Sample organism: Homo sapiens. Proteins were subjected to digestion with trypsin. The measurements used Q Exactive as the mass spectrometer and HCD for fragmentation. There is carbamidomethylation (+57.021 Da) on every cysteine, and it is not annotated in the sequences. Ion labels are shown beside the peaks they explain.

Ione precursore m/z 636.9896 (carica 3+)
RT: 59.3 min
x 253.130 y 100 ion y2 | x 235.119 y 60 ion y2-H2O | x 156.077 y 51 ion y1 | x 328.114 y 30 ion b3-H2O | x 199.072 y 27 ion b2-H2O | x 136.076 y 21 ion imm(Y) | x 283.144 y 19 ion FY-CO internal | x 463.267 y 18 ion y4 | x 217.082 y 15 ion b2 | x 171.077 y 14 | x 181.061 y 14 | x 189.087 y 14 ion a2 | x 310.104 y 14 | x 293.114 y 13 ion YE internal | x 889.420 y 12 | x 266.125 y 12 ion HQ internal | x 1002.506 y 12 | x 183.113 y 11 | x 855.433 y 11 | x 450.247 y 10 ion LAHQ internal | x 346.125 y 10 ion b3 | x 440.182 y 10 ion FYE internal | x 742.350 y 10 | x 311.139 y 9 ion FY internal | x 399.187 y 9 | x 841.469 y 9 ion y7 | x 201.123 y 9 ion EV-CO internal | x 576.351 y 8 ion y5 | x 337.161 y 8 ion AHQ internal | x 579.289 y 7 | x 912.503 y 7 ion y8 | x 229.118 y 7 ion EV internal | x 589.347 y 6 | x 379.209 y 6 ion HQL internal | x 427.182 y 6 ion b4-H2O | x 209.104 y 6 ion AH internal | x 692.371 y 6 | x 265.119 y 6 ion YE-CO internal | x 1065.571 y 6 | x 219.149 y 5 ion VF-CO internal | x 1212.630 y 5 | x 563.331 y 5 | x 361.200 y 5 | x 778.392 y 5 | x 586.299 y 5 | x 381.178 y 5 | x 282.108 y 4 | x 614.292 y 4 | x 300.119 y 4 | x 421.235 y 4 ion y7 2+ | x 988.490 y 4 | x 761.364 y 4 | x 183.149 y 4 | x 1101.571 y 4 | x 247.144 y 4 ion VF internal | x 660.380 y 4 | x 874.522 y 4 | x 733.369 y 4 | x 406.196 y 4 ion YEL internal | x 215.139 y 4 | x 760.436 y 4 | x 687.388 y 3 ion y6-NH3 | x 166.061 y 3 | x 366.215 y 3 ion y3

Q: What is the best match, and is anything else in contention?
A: ESEVFYELAHQLPLPH
Match probability: 99%

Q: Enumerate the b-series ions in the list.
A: b2 and b3.

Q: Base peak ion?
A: Assignment for m/z 253.130: y2, i.e. the last 2 residues (PH), charge 1+.

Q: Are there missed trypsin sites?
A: Missed sites: 0.